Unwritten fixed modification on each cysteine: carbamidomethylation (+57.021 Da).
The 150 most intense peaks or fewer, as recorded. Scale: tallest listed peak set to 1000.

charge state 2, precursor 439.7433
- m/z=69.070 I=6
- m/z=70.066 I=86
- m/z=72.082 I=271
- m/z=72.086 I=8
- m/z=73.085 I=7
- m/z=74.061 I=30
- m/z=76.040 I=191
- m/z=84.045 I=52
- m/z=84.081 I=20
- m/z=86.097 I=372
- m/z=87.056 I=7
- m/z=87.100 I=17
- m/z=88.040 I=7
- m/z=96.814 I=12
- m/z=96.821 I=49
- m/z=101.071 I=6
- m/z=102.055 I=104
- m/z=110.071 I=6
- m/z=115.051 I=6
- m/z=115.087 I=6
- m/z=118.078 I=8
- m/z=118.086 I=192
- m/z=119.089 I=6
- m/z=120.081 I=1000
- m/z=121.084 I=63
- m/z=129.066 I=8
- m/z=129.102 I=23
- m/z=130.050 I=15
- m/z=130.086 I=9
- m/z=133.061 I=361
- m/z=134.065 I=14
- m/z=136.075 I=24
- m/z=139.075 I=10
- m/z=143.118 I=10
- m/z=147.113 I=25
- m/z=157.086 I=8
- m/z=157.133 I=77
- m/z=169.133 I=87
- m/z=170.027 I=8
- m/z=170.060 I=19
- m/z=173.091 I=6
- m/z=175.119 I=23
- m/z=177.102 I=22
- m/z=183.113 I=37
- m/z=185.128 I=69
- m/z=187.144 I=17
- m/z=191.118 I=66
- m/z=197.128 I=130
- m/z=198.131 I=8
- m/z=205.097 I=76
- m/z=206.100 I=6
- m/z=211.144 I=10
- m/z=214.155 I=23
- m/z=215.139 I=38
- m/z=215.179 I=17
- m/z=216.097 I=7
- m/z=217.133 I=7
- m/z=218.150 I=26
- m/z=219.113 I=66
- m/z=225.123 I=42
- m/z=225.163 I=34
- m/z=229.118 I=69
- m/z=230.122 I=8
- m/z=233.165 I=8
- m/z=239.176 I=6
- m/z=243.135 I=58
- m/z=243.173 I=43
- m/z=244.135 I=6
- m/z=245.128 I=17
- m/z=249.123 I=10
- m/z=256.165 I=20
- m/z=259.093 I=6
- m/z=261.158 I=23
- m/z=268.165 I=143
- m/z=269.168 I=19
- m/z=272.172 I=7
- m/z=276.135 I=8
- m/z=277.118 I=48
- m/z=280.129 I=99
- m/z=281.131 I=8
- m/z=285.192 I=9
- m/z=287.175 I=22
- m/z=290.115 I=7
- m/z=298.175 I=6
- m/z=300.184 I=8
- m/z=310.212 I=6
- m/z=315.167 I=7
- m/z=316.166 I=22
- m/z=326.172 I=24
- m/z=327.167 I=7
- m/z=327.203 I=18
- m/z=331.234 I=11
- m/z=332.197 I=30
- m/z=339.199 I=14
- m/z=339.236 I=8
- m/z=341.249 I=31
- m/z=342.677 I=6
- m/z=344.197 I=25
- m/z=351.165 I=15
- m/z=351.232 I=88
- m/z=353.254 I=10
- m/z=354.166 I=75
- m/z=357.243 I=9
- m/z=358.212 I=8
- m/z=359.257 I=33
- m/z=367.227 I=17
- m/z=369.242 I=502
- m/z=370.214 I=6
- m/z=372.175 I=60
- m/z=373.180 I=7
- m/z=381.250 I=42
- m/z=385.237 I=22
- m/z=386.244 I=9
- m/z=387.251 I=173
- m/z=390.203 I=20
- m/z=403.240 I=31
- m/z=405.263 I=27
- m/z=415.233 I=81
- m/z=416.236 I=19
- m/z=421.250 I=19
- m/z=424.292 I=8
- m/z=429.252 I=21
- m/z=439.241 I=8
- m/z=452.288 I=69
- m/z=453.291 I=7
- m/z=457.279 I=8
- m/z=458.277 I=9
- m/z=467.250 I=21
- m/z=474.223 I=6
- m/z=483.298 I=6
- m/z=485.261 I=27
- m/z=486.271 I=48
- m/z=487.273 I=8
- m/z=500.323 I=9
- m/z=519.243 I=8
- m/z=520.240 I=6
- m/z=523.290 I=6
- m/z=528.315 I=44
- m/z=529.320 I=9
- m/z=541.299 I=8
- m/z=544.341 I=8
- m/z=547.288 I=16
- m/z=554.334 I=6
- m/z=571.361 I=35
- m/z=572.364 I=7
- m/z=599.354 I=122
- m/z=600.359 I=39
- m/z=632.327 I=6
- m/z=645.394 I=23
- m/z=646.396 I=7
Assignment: LAFPVAFGG, probability 0.99
Modified residues: none
Molecular formula: C44H63N9O10
Calculated monoisotopic mass: 877.4698 Da
Precursor mass error: +2.6 ppm
Matched intensity: 57%
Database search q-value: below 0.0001
Annotation: 70.066 = immonium P; 72.082 = immonium V; 73.085 = immonium V 13C; 76.040 = y1; 86.097 = immonium L/I; 87.100 = immonium L/I 13C; 115.051 = y2-18; 120.081 = immonium F; 121.084 = immonium F 13C; 133.061 = y2; 134.065 = y2 13C; 157.133 = a2; 169.133 = internal PV-28; 177.102 = internal FG-28; 185.128 = b2; 191.118 = internal AF-28; 197.128 = internal PV; 198.131 = internal PV 13C; 205.097 = internal FG; 206.100 = internal FG 13C; 217.133 = internal FP-28; 219.113 = internal AF; 245.128 = internal FP; 268.165 = internal PVA; 269.168 = internal PVA 13C; 276.135 = internal AFG; 280.129 = y3; 281.131 = y3 13C; 316.166 = internal AFP; 332.197 = b3; 344.197 = internal FPV; 351.165 = y4; 415.233 = internal AFPV; 416.236 = internal AFPV 13C; 429.252 = b4; 500.323 = a5; 528.315 = b5; 529.320 = b5 13C; 547.288 = y6; 571.361 = a6; 572.364 = a6 13C; 599.354 = b6; 600.359 = b6 13C

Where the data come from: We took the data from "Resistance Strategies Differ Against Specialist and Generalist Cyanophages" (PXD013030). The peptides come from proteins digested with trypsin. Which instrument and fragmentation? Q Exactive and HCD.